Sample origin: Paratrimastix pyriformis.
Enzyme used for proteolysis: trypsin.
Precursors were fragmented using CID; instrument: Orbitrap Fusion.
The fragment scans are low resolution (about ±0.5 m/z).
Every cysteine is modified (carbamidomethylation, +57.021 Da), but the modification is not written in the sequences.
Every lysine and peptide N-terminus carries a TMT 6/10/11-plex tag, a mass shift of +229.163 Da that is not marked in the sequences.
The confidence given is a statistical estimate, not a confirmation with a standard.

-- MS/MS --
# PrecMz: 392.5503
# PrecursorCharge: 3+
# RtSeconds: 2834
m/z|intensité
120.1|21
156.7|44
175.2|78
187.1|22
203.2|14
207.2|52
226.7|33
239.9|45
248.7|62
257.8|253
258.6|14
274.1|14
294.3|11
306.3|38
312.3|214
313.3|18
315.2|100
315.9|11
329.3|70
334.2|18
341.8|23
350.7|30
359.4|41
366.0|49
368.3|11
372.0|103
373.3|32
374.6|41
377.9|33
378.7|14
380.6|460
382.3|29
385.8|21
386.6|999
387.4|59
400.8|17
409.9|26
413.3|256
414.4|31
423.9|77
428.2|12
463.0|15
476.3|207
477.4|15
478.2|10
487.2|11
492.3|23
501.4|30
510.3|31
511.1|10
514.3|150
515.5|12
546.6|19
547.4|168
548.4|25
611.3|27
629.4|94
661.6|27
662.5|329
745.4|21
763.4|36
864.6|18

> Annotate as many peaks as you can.
- 175.2: y1+
- 312.3: y2+
- 156.7: y2++
- 413.3: y3+
- 207.2: y3++
- 514.3: y4+
- 257.8: y4++
- 629.4: y5+
- 315.2: y5++
- 350.7: y6++
- 329.3: b1+
- 476.3: b2+
- 547.4: b3+
- 662.5: b4+
- 763.4: b5+
- 382.3: b5++
- 501.4: b7++
- 386.6: p-H2O+++
- 120.1: immonium F
- 414.4: y3+ 13C
- 477.4: b2+ 13C
- 515.5: y4+ 13C
- 548.4: b3+ 13C

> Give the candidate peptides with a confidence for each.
{"VFADTTHR": 0.99}

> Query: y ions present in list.
y1, y2, y3, y4, y5 and y6.

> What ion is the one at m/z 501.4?
That's b7++ at m/z 501.4, in other words the first 7 residues (VFADTTH), charge 2+.